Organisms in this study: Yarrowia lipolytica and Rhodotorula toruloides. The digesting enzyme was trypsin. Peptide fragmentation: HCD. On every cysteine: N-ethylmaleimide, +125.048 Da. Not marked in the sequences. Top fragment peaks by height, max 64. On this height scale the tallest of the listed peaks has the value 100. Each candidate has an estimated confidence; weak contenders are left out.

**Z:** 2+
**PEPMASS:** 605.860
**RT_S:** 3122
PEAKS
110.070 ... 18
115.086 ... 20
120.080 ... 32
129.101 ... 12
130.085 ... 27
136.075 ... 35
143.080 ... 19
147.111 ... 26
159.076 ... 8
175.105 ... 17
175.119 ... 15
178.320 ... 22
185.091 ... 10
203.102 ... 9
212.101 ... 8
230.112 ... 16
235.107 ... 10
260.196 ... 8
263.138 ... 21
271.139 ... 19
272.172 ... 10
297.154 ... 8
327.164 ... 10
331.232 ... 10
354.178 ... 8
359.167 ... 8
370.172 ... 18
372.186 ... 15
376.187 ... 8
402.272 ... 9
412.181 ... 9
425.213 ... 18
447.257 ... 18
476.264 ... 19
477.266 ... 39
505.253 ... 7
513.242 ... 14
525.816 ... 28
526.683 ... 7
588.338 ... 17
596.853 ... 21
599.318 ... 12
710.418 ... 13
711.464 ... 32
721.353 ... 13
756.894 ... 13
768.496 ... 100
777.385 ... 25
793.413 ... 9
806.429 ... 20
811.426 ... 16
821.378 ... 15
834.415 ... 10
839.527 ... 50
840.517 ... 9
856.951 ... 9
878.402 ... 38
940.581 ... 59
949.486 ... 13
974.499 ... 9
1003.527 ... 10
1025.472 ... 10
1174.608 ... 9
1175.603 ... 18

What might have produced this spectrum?
AAQTAGPLVAAIK
ID confidence: 99%
Competing matches: none in contention

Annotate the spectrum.
115.086	a2
129.101	y1-18
130.085	y1-17
143.080	b2
147.111	y1
212.101	int QT-18
230.112	int QT
260.196	y2
271.139	b3
327.164	int TAGP
331.232	y3
354.178	b4-18
372.186	b4
402.272	y4
425.213	b5-18
525.816	y11-18^2
596.853	parent-18^2
711.464	y7
768.496	y8
839.527	y9
940.581	y10

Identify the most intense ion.
Peak at m/z 768.496, assigned y8: the last 8 residues (GPLVAAIK), charge 1+.

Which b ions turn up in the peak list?
b2, b3 and b4.

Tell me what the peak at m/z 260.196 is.
The peak at m/z 260.196 is the ion y2, which here means the last 2 residues (IK), charge 1+.